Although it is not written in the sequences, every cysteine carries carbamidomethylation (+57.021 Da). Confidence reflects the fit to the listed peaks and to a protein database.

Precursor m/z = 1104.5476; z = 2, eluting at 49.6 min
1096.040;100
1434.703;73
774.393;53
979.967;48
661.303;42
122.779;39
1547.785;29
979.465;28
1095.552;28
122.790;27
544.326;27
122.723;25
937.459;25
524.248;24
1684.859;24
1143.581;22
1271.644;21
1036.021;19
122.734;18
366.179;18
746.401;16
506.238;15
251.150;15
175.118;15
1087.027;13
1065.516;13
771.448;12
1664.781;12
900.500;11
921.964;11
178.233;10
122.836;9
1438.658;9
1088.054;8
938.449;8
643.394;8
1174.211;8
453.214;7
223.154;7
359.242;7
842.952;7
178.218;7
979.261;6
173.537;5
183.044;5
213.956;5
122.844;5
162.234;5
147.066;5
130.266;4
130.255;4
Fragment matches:
* 175.118 = y1
* 359.242 = y3
* 544.326 = y5
* 643.394 = y6
* 771.448 = y7
* 900.500 = y8
* 1143.581 = y10
* 1271.644 = y11
* 1434.703 = y12
* 1547.785 = y13
* 1684.859 = y14
* 921.964 = y16++
* 979.465 = y17++
* 1036.021 = y18++
* 251.150 = b2
* 366.179 = b3
* 453.214 = b4
* 524.248 = b5
* 661.303 = b6
* 774.393 = b7
* 937.459 = b8
* 1065.516 = b9
* 1664.781 = b14
* 506.238 = b5-H2O
* 223.154 = a2
* 746.401 = a7
* 1095.552 = precursor-H2O++
* 1096.040 = precursor-NH3++
* 979.967 = y17++ 13C
Peptide call: HIDSAHLYQNEEQVGQAIR
ID confidence: 0.99
Formula: C94H146N30O32
Theoretical neutral mass: 2207.0719 Da
Explained intensity: 76%
Backbone bonds with an ion: 15 of 18
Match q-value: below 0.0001
Neutral mass: 2207.081 Da
Residues the ladder does not order: N10-E11, G15-Q16, A17-I18

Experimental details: For digestion, trypsin was used. The measurements used Orbitrap Fusion Lumos as the mass spectrometer and HCD for fragmentation.